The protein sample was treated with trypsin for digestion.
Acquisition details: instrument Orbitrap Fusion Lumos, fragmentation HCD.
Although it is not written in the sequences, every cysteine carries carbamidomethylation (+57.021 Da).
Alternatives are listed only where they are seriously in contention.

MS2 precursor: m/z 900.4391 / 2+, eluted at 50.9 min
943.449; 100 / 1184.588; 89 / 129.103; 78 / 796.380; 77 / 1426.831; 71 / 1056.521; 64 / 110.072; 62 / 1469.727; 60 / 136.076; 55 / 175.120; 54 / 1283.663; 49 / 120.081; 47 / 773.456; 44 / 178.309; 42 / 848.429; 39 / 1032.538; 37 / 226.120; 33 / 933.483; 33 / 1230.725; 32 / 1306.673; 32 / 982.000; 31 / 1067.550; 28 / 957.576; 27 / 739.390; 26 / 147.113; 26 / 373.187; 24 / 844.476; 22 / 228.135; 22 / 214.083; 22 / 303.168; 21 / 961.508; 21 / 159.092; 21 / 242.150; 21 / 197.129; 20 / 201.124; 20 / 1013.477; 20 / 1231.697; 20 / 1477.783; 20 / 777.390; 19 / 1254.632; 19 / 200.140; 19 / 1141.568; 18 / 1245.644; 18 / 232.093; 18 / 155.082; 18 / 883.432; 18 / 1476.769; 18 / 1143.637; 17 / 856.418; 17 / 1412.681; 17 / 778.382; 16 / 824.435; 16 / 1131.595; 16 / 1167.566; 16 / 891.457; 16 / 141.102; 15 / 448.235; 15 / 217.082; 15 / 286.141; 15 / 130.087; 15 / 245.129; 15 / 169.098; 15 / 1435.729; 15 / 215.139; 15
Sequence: SSGVGEVQLFGAQYAMR [0.99]
Modified residues: none | Precursor error: -2.0 ppm | Matched intensity: 34% | Bonds covered: 8 of 16 | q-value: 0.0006 | Stretches of unproven order: S1-G3, G5-E6, G11-M16
Fragment ions: y(1) = 175.120 | y(7) = 796.380 | y(8) = 943.449 | y(9) = 1056.521 | y(10) = 1184.588 | y(11) = 1283.663 | y(13) = 1469.727 | b(3) = 232.093 | y(10)-NH3 = 1167.566 | b(3)-H2O = 214.083 | internal VGE = 286.141 | imm(F) = 120.081 | imm(Y) = 136.076